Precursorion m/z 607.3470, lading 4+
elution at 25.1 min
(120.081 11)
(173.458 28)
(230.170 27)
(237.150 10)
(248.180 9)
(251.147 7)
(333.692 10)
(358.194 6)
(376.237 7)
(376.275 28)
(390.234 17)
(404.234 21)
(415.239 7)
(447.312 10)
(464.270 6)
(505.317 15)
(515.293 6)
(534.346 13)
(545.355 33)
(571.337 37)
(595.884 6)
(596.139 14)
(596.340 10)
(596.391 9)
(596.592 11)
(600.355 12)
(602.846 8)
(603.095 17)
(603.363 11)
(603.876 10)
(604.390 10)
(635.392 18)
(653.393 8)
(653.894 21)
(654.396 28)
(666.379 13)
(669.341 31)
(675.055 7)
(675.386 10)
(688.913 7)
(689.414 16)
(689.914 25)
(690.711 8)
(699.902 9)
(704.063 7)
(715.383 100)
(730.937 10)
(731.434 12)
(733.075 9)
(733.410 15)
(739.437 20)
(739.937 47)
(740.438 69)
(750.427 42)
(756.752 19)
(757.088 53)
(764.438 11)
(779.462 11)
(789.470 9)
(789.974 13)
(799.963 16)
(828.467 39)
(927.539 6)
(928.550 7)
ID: (+229.16)-SSPVDLVTATDQK(+229.16)VEK(+229.16) and a sodium ion in place of a proton (+21.982 Da), position not fixed by the fragments (fairly confident, 90%)
Taxon: Homo sapiens
Measured neutral mass: 2425.359 Da
Peaks accounted for: b5 (715.383); y9(2+) (750.427); b6 (828.467); y11(3+) (571.337); y5(2+) (545.355); y1 (376.275); cleaved tag (230.170); b2 (404.234); precursor-NH3(4+) (603.095); y10(2+) (799.963); y2 (505.317); b4 (600.355); y3 (604.390); y14(3+) M+1 (675.386); y8(2+) (699.902); precursor-H2O(4+) (602.846); a2 (376.237); y15(3+) (704.063); b7 M+1 (928.550); y14(3+) (675.055); b7 (927.539)

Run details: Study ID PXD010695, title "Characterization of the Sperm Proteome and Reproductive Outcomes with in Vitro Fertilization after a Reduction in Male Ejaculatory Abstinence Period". The sample comes from Homo sapiens. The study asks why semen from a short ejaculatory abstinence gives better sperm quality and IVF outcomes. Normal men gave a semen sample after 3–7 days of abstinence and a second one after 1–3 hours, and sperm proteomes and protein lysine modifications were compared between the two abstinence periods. Sample conditions: material: sperm from semen; clinical group: normal. enzyme=trypsin. Precursors were fragmented using HCD; instrument: Orbitrap Fusion.